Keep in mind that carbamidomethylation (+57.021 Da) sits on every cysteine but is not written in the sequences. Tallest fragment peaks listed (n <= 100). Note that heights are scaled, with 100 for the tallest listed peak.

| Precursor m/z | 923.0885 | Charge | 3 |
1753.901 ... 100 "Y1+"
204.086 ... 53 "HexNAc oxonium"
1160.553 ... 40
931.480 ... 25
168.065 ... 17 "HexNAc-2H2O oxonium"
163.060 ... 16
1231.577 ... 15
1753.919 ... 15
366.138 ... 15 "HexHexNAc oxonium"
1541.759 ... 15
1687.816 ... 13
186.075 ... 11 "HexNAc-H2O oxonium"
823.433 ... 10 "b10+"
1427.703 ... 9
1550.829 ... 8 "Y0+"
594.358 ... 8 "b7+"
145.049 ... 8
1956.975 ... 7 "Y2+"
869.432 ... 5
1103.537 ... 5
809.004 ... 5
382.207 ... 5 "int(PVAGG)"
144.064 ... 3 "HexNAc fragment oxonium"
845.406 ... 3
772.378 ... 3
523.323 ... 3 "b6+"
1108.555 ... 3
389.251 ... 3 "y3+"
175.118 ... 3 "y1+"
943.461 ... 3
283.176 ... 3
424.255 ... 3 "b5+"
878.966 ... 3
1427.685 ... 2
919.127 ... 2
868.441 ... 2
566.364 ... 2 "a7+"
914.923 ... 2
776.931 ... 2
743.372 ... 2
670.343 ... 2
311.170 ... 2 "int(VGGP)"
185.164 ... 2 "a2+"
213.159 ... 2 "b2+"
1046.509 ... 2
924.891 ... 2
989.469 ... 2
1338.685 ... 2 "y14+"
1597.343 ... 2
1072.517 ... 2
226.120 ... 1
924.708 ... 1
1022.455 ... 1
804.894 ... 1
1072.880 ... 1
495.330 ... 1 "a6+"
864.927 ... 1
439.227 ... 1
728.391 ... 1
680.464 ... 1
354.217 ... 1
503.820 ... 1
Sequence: LVGGPVAGGDPN[Glycan:HexNAc2Hex5]QTIR
Reliability: 90%
Formula: C112H187N23O57
Monoisotopic mass: 2766.2441 Da
Explained intensity: 53%
Organism: Homo sapiens
Precursor neutral mass: 2766.244 Da

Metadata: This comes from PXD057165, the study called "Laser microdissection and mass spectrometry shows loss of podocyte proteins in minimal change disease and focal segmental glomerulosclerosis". The sample was sourced from Homo sapiens. Sample conditions: material: kidney glomeruli (laser-microdissected, FFPE biopsy); clinical group: primary focal segmental glomerulosclerosis. Cleaved with trypsin. Acquired on Q Exactive.